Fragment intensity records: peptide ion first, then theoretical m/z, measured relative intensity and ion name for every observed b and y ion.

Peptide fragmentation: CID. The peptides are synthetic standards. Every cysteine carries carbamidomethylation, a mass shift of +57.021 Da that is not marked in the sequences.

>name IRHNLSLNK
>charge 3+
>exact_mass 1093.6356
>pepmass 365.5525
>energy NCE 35
M/Z           height (%)    Annotation
461.272       100           y4
317.693       75            b5(2+)
261.151       69            b4(2+)
261.156       69            y2
521.294       27            b4
407.251       24            b3
374.240       18            y3
474.772       15            b8(2+)
491.283       11            y8(2+)
574.356       10            y5
270.192       8             b2
413.233       8             y7(2+)
417.751       7             b7(2+)
147.113       6             y1
204.129       6             b3(2+)
344.703       5             y6(2+)
287.682       4             y5(2+)
634.378       4             b5
688.399       3             y6
721.410       2             b6
231.140       1             y4(2+)
834.494       1             b7
187.624       1             y3(2+)
131.081       1             y2(2+)
135.600       1             b2(2+)
361.209       1             b6(2+)
825.458       1             y7
//

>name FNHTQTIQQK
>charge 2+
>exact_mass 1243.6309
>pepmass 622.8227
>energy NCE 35
M/Z           height (%)    Annotation
846.468       100           y7
492.267       79            y8(2+)
729.331       50            b6
842.416       47            b7
1098.533      45            b9
549.770       37            b9(2+)
745.420       35            y6
983.527       33            y8
970.474       27            b8
399.178       27            b3
1097.570      24            y9
275.171       13            y2
549.289       9             y9(2+)
365.169       8             b6(2+)
403.230       7             y3
617.362       6             y5
//

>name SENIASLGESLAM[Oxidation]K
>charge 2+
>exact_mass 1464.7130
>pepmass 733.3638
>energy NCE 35
M/Z           height (%)    Annotation
751.365       100           y7
1022.519      71            y10
951.482       65            y9
715.362       49            b7
565.301       26            y5
864.450       25            y8
694.344       18            y6
515.246       17            b5
625.326       16            y12(2+)
444.209       15            b4
478.269       15            y4
901.426       15            b9
365.185       13            y3
988.458       11            b10
331.125       10            b3
1319.615      9             b13
602.278       8             b6
1101.542      7             b11
1135.603      7             y11
294.148       5             y2
1172.579      5             b12
772.384       5             b8
1249.646      3             y12
568.305       2             y11(2+)
217.082       2             b2
476.244       1             y9(2+)
376.186       1             y7(2+)
//

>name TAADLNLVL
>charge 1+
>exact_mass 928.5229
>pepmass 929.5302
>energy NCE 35
M/Z           height (%)    Annotation
798.436       100           b8
699.367       40            b7
586.283       6             b6
472.240       3             b5
571.381       3             y5
757.445       2             y7
458.297       2             y4
359.156       1             b4
686.408       1             y6
344.254       1             y3
828.483       1             y8
//

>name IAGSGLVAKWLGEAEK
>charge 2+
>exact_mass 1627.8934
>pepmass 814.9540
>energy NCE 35
M/Z           height (%)    Annotation
1031.552      100           y9
722.893       67            y14(2+)
1130.620      60            y10
832.420       58            y7
758.412       48            y15(2+)
960.515       48            y8
797.488       35            b9
533.257       32            y5
1096.651      27            b11
646.341       25            y6
650.867       23            y12(2+)
983.567       18            b10
1282.715      17            b13
1482.795      14            b15
347.193       13            y3
1300.726      11            y12
669.393       11            b8
694.383       11            y13(2+)
598.356       10            b7
1243.704      10            y11
1353.753      10            b14
1444.779      8             y14
386.203       8             b5
499.287       7             b6
1153.673      7             b12
741.901       6             b15(2+)
476.235       5             y4
1387.758      4             y13
677.380       3             b14(2+)
622.356       3             y11(2+)
276.155       3             y2
329.182       3             b4
565.814       2             y10(2+)
577.340       1             b12(2+)
516.280       1             y9(2+)
242.150       1             b3
1515.817      1             y15
399.248       1             b9(2+)
492.287       1             b10(2+)
//

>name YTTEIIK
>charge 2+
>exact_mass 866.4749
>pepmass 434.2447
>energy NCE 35
M/Z           height (%)    Annotation
603.371       100           y5
265.118       31            b2
704.419       22            y6
502.324       4             y4
147.113       4             y1
260.197       4             y2
721.377       3             b6
373.281       3             y3
608.293       2             b5
495.209       1             b4
302.189       1             y5(2+)
366.166       1             b3
352.713       1             y6(2+)
//

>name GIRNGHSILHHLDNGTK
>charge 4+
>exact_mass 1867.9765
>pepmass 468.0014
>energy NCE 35
M/Z           height (%)    Annotation
408.223       100           b11(3+)
392.701       55            y7(2+)
534.252       34            y5
445.918       31            b12(3+)
543.302       29            b10(2+)
318.172       25            b6(2+)
617.831       24            y11(2+)
419.225       22            y4
574.315       22            y10(2+)
441.257       20            b4
647.336       19            y6
383.212       17            y10(3+)
541.282       16            b15(3+)
484.260       13            b13(3+)
361.688       11            b7(2+)
412.223       10            y11(3+)
566.964       9             y15(3+)
611.831       9             b11(2+)
517.773       8             y9(2+)
522.275       8             b14(3+)
147.113       7             y1
305.182       6             y3
418.230       6             b8(2+)
498.278       6             b5
635.337       5             b6
248.160       5             y2
362.537       5             b10(3+)
324.172       4             y6(2+)
327.214       4             b3
784.395       4             y7
461.230       4             y8(2+)
514.931       3             y14(3+)
686.360       3             y12(2+)
948.537       3             b9
171.113       3             b2
722.369       2             b7
241.461       2             b7(3+)
212.451       2             b6(3+)
262.136       2             y7(3+)
668.373       2             b12(2+)
811.419       1             b15(2+)
345.517       1             y9(3+)
279.156       1             b8(3+)
307.823       1             y8(3+)
210.116       1             y4(2+)
153.095       1             y3(2+)
835.453       1             b8
221.132       1             b4(2+)
921.454       1             y8
1034.538      1             y9
164.111       1             b3(2+)
1085.596      1             b10
906.485       1             y16(2+)
//

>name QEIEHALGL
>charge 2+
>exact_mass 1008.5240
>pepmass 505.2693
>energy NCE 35
M/Z           height (%)    Annotation
439.722       100           b8(2+)
189.123       67            y2
821.415       36            b7
411.211       31            b7(2+)
752.430       22            y7
878.437       18            b8
376.719       16            y7(2+)
639.346       15            y6
258.108       9             b2
302.207       9             y3
708.331       8             b6
371.193       7             b3
354.669       7             b6(2+)
373.245       7             y4
441.240       6             y8(2+)
510.303       5             y5
637.294       3             b5
881.473       2             y8
320.177       2             y6(2+)
500.235       1             b4
319.151       1             b5(2+)
255.655       1             y5(2+)
//

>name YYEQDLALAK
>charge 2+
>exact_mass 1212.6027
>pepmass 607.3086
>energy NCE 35
M/Z           height (%)    Annotation
887.483       100           y8
758.441       29            y7
327.134       27            b2
630.382       14            y6
402.271       10            y4
456.177       9             b3
1050.547      9             y9
515.355       8             y5
525.777       7             y9(2+)
331.234       7             y3
996.467       6             b8
1067.504      6             b9
883.383       4             b7
699.262       4             b5
584.235       4             b4
218.150       4             y2
812.346       3             b6
444.245       2             y8(2+)
258.181       1             y5(2+)
379.724       1             y7(2+)
315.695       1             y6(2+)
//

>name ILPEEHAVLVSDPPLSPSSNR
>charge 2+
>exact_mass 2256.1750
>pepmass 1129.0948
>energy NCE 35
M/Z           height (%)    Annotation
954.500       100           y9
1303.689      51            b12
1101.630      24            b10
1016.011      15            y19(2+)
889.478       13            b8
1156.559      12            y11
1188.662      10            b11
1002.562      10            b9
1368.712      8             y13
1538.817      6             y15
560.279       6             y5
1467.780      6             y14
1255.628      5             y12
1697.911      5             b16
1069.527      4             y10
790.409       4             b7
647.311       4             y6
1072.553      4             y20(2+)
902.963       3             y17(2+)
857.448       2             y8
967.484       2             y18(2+)
838.442       2             y16(2+)
941.501       2             b18(2+)
652.348       2             b12(2+)
805.943       2             b15(2+)
1675.876      2             y16
719.372       1             b6
749.401       1             b14(2+)
551.319       1             b10(2+)
1610.879      1             b15
849.459       1             b16(2+)
453.271       1             b4
535.267       1             y10(2+)
594.835       1             b11(2+)
463.226       1             y4
734.394       1             y14(2+)
376.194       1             y3
684.859       1             y13(2+)
760.395       1             y7
1804.919      1             y17
1497.795      1             b14
//